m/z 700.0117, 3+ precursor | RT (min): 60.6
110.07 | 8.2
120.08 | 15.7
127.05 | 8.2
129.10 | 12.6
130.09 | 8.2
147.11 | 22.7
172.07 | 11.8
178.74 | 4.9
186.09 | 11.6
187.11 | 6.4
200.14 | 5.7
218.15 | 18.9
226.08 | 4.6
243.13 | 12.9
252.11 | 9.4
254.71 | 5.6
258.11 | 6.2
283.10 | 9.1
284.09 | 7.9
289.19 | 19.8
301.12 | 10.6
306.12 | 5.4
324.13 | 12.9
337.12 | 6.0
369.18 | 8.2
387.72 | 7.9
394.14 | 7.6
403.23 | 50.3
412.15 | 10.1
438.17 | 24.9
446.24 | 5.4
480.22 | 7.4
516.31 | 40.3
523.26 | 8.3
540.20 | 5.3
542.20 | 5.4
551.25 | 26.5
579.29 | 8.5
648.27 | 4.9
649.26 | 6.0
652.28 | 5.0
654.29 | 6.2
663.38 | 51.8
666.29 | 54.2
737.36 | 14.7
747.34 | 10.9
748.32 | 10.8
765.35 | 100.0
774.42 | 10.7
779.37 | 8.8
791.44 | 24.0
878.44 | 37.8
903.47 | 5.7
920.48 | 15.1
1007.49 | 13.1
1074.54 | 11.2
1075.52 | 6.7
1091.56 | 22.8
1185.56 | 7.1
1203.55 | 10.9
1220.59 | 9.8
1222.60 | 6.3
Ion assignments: 147.11 y1 +K; 218.15 y2 +A; 289.19 y3 +A; 403.23 y4 +N; 516.31 y5 +I; 663.38 y6 +F; 791.44 y7 +Q; 920.48 y8 +E; 1091.56 y10 +GN; 1220.59 y11 +E; 324.13 b3 +GEH; 438.17 b4 +N; 551.25 b5 +I; 666.29 b6 +D; 765.35 b7 +V; 878.44 b8 +L; 1007.49 b9 +E; 654.29 b12^2 +GNE; 129.10 y1-18; 130.09 y1-17; 200.14 y2-18; 774.42 y7-17; 387.72 y7-17^2; 903.47 y8-17; 1074.54 y10-17; 1203.55 y11-17; 306.12 b3-18; 648.27 b6-18; 649.26 b6-17; 747.34 b7-18; 748.32 b7-17; 523.26 a5; 737.36 a7; 172.07 int GN; 186.09 int NA; 243.13 int LE; 252.11 int HN; 258.11 int EQ; 283.10 int EGN-18; 301.12 int EGN; 446.24 int FINA; 480.22 int HNID; 110.07 immonium H; 120.08 immonium F
First choice: GEHNIDVLEGNEQFINAAK
How sure: confident, 99%
Runners-up: none
Theoretical neutral mass: 2097.0127 Da
Bond coverage: 15 of 18
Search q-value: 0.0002
Protein's organism: Sus scrofa
Observed mass: 2097.013 Da
Order taken from the database: G1-H3, G10-N11

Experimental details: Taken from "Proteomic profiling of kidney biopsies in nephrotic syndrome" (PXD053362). Origin (species): Homo sapiens. Sample details: material: laser-microdissected kidney biopsy tissue (FFPE); clinical group: idiopathic nephrotic syndrome. Digestion: trypsin. Acquisition details: instrument Orbitrap Exploris 480, fragmentation HCD.